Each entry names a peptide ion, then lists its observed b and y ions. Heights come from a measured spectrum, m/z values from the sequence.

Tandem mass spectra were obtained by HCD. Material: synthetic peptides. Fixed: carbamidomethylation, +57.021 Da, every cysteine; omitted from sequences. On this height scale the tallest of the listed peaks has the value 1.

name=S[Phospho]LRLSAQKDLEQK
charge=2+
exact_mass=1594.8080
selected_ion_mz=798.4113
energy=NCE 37
Product m/z,relative abundance,ion
147.113,0.45,y1
275.171,1.00,y2
404.214,0.33,y3
437.191,0.13,b3
517.298,0.91,y4
632.325,0.49,y5
658.370,0.16,y11^2
714.912,0.64,y12^2
725.359,0.13,b12^2
760.420,0.22,y6
836.403,0.18,b7
959.516,0.18,y8

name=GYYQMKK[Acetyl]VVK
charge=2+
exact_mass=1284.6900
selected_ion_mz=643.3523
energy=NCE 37
Product m/z,relative abundance,ion
147.113,1.00,y1
221.092,0.46,b2
246.181,0.47,y2
345.250,0.09,y3
384.155,0.23,b3
512.214,0.06,b4
515.355,0.52,y4
533.310,0.41,y8^2
643.450,0.48,y5
774.491,0.84,y6
902.549,0.45,y7
941.455,0.35,b7
1040.523,0.17,b8
1065.613,0.30,y8

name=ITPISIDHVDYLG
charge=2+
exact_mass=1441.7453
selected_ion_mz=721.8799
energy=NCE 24
Product m/z,relative abundance,ion
189.123,0.13,y2
215.139,0.21,b2
312.192,0.01,b3
352.187,0.02,y3
425.276,0.02,b4
614.814,1.00,y11^2
665.338,0.05,y12^2
703.341,0.04,y6
818.368,0.03,y7
931.452,0.04,y8
976.546,0.01,b9
1018.484,0.14,y9
1091.573,0.05,b10
1131.568,0.03,y10
1228.621,0.31,y11
1254.636,0.17,b11
1329.668,0.02,y12